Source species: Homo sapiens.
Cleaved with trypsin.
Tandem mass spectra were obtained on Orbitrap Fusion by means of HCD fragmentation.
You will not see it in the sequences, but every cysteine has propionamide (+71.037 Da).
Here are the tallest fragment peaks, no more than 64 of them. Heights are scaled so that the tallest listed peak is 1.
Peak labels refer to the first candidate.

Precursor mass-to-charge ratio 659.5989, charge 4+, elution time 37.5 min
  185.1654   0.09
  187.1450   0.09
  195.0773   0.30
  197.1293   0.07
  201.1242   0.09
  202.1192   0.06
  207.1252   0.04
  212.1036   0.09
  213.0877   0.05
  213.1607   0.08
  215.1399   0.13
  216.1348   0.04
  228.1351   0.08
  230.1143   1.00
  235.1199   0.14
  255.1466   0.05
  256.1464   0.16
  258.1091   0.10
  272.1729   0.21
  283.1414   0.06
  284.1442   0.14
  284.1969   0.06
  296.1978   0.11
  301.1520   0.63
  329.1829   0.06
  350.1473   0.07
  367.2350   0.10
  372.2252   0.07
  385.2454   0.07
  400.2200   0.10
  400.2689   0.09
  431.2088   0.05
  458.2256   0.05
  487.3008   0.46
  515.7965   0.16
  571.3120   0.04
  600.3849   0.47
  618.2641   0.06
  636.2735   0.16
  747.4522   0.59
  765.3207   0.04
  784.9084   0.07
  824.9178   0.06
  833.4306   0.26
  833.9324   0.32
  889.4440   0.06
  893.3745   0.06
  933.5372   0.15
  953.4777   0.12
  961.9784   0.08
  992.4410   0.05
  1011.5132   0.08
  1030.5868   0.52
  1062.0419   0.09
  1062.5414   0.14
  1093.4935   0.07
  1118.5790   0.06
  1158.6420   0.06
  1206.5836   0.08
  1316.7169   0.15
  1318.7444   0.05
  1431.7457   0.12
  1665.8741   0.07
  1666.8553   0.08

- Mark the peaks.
  272.1729 -> y2+, 400.2689 -> y3+, 487.3008 -> y4+, 600.3849 -> y5+, 747.4522 -> y6+, 933.5372 -> y7+, 1030.5868 -> y8+, 515.7965 -> y8++, 1158.6420 -> y9+, 1316.7169 -> y11+, 1431.7457 -> y12+, 784.9084 -> y13++, 833.4306 -> y14++, 961.9784 -> y16++, 1011.5132 -> y17++, 1062.0419 -> y18++, 1118.5790 -> y19++, 230.1143 -> b2+, 301.1520 -> b3+, 400.2200 -> b4+, 255.1466 -> y2-NH3+, 571.3120 -> y9-NH3++, 824.9178 -> y14-NH3++, 889.4440 -> y15-NH3++, 212.1036 -> b2-H2O+, 213.0877 -> b2-NH3+, 283.1414 -> b3-H2O+, 202.1192 -> a2+, 372.2252 -> a4+, 185.1654 -> VL-CO internal, 187.1450 -> LT-CO internal, 197.1293 -> LT-H2O internal, 201.1242 -> TV internal, 207.1252 -> PH-CO internal, 213.1607 -> VL internal, 215.1399 -> LT internal, 216.1348 -> SK internal, 228.1351 -> VQ internal, 235.1199 -> PH internal, 258.1091 -> QE internal, 284.1969 -> AVL internal, 329.1829 -> TVQ internal, 350.1473 -> PHD internal, 385.2454 -> AVLT internal, 431.2088 -> PWF internal, 458.2256 -> TVQE internal, 636.2735 -> PHDGTQ internal, 833.9324 -> y14++ isotope, 1062.5414 -> y18++ isotope

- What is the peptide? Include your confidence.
  TQAVLTVQEPHDGTQPWFISKPR
Confidence in the match: very high

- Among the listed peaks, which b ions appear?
  b2, b3 and b4.

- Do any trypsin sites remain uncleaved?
  Missed sites: 0.

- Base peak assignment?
  The peak at m/z 230.1143 is b2+: the first 2 residues (TQ), charge 1+.